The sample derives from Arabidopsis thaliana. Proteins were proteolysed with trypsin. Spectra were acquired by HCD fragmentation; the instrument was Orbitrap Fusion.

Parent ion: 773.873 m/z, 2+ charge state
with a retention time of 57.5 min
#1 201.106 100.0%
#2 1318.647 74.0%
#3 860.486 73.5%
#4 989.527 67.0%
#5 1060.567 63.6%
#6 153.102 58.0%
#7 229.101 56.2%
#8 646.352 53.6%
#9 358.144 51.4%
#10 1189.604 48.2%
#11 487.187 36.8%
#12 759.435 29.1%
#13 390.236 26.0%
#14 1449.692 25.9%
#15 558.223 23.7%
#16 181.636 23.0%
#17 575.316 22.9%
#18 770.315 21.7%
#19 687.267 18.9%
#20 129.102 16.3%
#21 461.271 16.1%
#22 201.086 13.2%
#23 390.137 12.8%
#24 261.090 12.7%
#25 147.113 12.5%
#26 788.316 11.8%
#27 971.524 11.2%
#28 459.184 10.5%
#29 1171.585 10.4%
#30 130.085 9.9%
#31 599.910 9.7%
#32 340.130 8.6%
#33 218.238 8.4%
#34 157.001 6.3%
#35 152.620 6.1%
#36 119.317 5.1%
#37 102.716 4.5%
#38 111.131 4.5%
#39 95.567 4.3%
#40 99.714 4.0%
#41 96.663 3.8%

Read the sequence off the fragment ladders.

The neutral mass is 1545.731 Da for the 2+ precursor at m/z 773.873.

Series: y; read from: C-terminus; start: water plus a proton (19.018):
y1 147.113: +128.095 = K
y(n) 390.236: +243.123 = a gap that may be D + K, or R + S (this step gives no order)
y(n) 461.271: +71.035 = A
y(n) 575.316: +114.045 = N
y(n) 646.352: +71.036 = A
y(n) 759.435: +113.083 = L/I
y(n) 860.486: +101.051 = T
y(n) 989.527: +129.041 = E
y(n) 1060.567: +71.040 = A
y(n) 1189.604: +129.037 = E
y(n) 1318.647: +129.043 = E
y(n) 1449.692: +131.045 = M
Step from the last y ion to MH+: 97.05 = P

b ions in order from the N-terminus, measured from a proton (1.007):
b2 229.101: +228.094 = a gap that may be D + L/I, or E + V, or M + P, or N + N (this step gives no order)
b3 358.144: +129.043 = E
b4 487.187: +129.043 = E
b5 558.223: +71.036 = A
b6 687.267: +129.044 = E
b7 788.316: +101.049 = T

Together the steps give PMEEAETLANA[243.123]K, with each open stretch written as its mass. Any L could be I.

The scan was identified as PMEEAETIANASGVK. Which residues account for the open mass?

SGV weighs 243.122, for the gap of 243.123.
The peptide's calculated mass is 1545.734 Da.

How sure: very strong, 99%
Ion assignments:
  129.102 y1-H2O
  130.085 y1-NH3
  147.113 y1
  201.086 internal EA
  201.106 a2
  229.101 b2
  261.090 internal ME
  340.130 b3-H2O
  358.144 b3
  390.236 y4
  461.271 y5
  487.187 b4
  558.223 b5
  575.316 y6
  646.352 y7
  687.267 b6
  759.435 y8
  788.316 b7
  860.486 y9
  971.524 y10-H2O
  989.527 y10
  1060.567 y11
  1189.604 y12
  1318.647 y13
  1449.692 y14